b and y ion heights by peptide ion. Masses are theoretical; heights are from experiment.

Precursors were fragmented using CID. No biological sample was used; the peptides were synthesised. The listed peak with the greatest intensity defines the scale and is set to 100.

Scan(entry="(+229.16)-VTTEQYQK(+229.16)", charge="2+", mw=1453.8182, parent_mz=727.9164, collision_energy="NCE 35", ms2=[(329.239, 26, "b(1)"), (376.276, 58, "y(1)"), (430.286, 23, "b(2)"), (504.334, 29, "y(2)"), (513.277, 18, "y(6)(2+)"), (531.334, 13, "b(3)"), (563.801, 5, "y(7)(2+)"), (660.377, 33, "b(4)"), (667.398, 34, "y(3)"), (788.435, 24, "b(5)"), (795.456, 56, "y(4)"), (924.499, 22, "y(5)"), (951.498, 33, "b(6)"), (1025.547, 27, "y(6)"), (1079.557, 61, "b(7)"), (1126.594, 100, "y(7)")])

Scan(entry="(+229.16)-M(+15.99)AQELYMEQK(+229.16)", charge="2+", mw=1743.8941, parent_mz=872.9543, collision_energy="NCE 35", ms2=[(376.276, 55, "y(1)"), (377.206, 23, "b(1)"), (448.243, 12, "b(2)"), (504.334, 89, "y(2)"), (576.301, 11, "b(3)"), (633.377, 41, "y(3)"), (649.337, 1, "y(8)(2+)"), (684.855, 3, "y(9)(2+)"), (705.344, 43, "b(4)"), (764.417, 80, "y(4)"), (818.428, 40, "b(5)"), (927.481, 88, "y(5)"), (981.491, 45, "b(6)"), (1040.565, 100, "y(6)"), (1112.532, 34, "b(7)"), (1169.607, 56, "y(7)"), (1241.574, 67, "b(8)"), (1297.666, 37, "y(8)"), (1368.703, 62, "y(9)"), (1369.633, 41, "b(9)")])

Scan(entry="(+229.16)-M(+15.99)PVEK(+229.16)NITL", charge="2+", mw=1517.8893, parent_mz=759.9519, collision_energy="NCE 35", ms2=[(377.206, 40, "b(1)"), (587.339, 20, "b(6)(2+)"), (643.881, 40, "b(7)(2+)"), (694.405, 40, "b(8)(2+)"), (817.534, 20, "y(5)"), (1142.698, 100, "y(8)")])

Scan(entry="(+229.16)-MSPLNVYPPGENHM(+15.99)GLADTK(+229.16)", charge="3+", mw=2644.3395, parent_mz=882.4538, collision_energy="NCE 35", ms2=[(361.211, 2, "b(1)"), (376.276, 6, "y(1)"), (448.243, 8, "b(2)"), (477.323, 27, "y(2)"), (559.297, 4, "y(8)(2+)"), (592.350, 8, "y(3)"), (616.319, 4, "y(9)(2+)"), (658.380, 6, "b(4)"), (663.387, 12, "y(4)"), (709.351, 6, "y(11)(2+)"), (757.877, 4, "y(12)(2+)"), (772.422, 21, "b(5)"), (776.472, 6, "y(5)"), (806.404, 100, "y(13)(2+)"), (833.493, 35, "y(6)"), (871.491, 23, "b(6)"), (906.934, 4, "b(14)(2+)"), (935.445, 4, "b(15)(2+)"), (980.528, 8, "y(7)"), (991.987, 10, "b(16)(2+)"), (1027.505, 6, "b(17)(2+)"), (1034.554, 88, "b(7)"), (1085.019, 17, "b(18)(2+)"), (1099.559, 4, "y(18)(2+)"), (1117.587, 2, "y(8)"), (1135.543, 6, "b(19)(2+)"), (1414.724, 4, "b(11)"), (1514.747, 4, "y(12)"), (1528.767, 2, "b(12)"), (1611.800, 6, "y(13)")])

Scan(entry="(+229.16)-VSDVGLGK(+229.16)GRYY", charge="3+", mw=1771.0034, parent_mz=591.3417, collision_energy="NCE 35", ms2=[(329.239, 2, "b(1)"), (486.777, 1, "y(6)(2+)"), (531.298, 42, "b(3)"), (571.830, 2, "y(8)(2+)"), (607.879, 2, "b(8)(2+)"), (621.364, 100, "y(9)(2+)"), (630.366, 1, "b(4)"), (636.390, 2, "b(9)(2+)"), (687.387, 4, "b(5)"), (722.393, 6, "y(11)(2+)"), (800.472, 3, "b(6)")])

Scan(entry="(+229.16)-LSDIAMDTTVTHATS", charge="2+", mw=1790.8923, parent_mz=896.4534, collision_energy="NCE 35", ms2=[(343.254, 5, "b(1)"), (358.682, 1, "y(7)(2+)"), (415.194, 7, "y(4)"), (430.286, 4, "b(2)"), (466.720, 2, "y(9)(2+)"), (516.241, 13, "y(5)"), (545.313, 25, "b(3)"), (615.310, 4, "y(6)"), (624.300, 4, "y(12)(2+)"), (658.397, 11, "b(4)"), (681.814, 5, "y(13)(2+)"), (716.357, 4, "y(7)"), (725.330, 2, "y(14)(2+)"), (729.434, 15, "b(5)"), (757.890, 52, "b(12)(2+)"), (793.408, 100, "b(13)(2+)"), (817.405, 13, "y(8)"), (843.932, 85, "b(14)(2+)"), (860.475, 11, "b(6)"), (932.432, 4, "y(9)"), (975.502, 32, "b(7)"), (1063.472, 2, "y(10)"), (1076.550, 6, "b(8)"), (1134.510, 2, "y(11)"), (1177.597, 7, "b(9)"), (1247.594, 14, "y(12)"), (1276.666, 19, "b(10)"), (1377.713, 26, "b(11)"), (1449.653, 4, "y(14)")])

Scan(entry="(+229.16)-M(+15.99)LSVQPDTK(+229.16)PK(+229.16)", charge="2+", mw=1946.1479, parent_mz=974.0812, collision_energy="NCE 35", ms2=[(473.328, 38, "y(2)"), (676.390, 25, "b(4)"), (786.447, 12, "b(10)(2+)"), (804.449, 38, "b(5)"), (931.634, 100, "y(4)"), (1016.528, 38, "b(7)"), (1143.714, 62, "y(6)"), (1271.772, 25, "y(7)"), (1474.834, 25, "b(9)")])

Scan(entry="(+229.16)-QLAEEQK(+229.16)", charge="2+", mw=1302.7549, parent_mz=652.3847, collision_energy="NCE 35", ms2=[(358.229, 88, "b(1)"), (376.276, 45, "y(1)"), (471.313, 76, "b(2)"), (504.334, 67, "y(2)"), (542.350, 55, "b(3)"), (633.377, 79, "y(3)"), (671.393, 67, "b(4)"), (762.419, 62, "y(4)"), (800.435, 90, "b(5)"), (833.457, 98, "y(5)"), (928.494, 40, "b(6)"), (946.541, 100, "y(6)")])

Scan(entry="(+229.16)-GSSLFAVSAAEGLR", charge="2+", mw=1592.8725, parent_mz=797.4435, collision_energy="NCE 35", ms2=[(287.192, 11, "b(1)"), (345.224, 64, "y(3)"), (352.190, 8, "y(7)(2+)"), (374.224, 11, "b(2)"), (401.725, 3, "y(8)(2+)"), (437.243, 6, "y(9)(2+)"), (461.256, 25, "b(3)"), (474.267, 11, "y(4)"), (510.777, 8, "y(10)(2+)"), (545.304, 17, "y(5)"), (574.340, 56, "b(4)"), (616.341, 19, "y(6)"), (654.351, 14, "y(13)(2+)"), (703.373, 78, "y(7)"), (721.408, 100, "b(5)"), (802.442, 3, "y(8)"), (873.479, 56, "y(9)"), (891.514, 72, "b(7)"), (978.546, 42, "b(8)"), (1020.547, 50, "y(10)"), (1049.583, 14, "b(9)"), (1120.620, 28, "b(10)"), (1133.631, 14, "y(11)"), (1220.663, 17, "y(12)"), (1249.663, 64, "b(11)"), (1306.684, 8, "b(12)"), (1307.695, 14, "y(13)"), (1419.768, 19, "b(13)")])

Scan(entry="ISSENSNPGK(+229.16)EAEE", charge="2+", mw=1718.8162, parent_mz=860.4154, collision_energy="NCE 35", ms2=[(277.103, 3, "y(2)"), (417.198, 3, "b(4)"), (477.183, 2, "y(4)"), (494.761, 6, "y(7)(2+)"), (531.241, 2, "b(5)"), (618.273, 3, "b(6)"), (622.328, 3, "b(10)(2+)"), (652.320, 5, "y(10)(2+)"), (686.849, 23, "b(11)(2+)"), (716.841, 21, "y(11)(2+)"), (722.367, 15, "b(12)(2+)"), (732.316, 26, "b(7)"), (760.357, 12, "y(12)(2+)"), (786.889, 49, "b(13)(2+)"), (803.873, 18, "y(13)(2+)"), (829.369, 18, "b(8)"), (834.441, 14, "y(5)"), (886.390, 1, "b(9)"), (891.462, 7, "y(6)"), (988.515, 100, "y(7)"), (1102.558, 16, "y(8)"), (1189.590, 9, "y(9)"), (1243.648, 8, "b(10)"), (1303.633, 4, "y(10)"), (1443.728, 3, "b(12)")])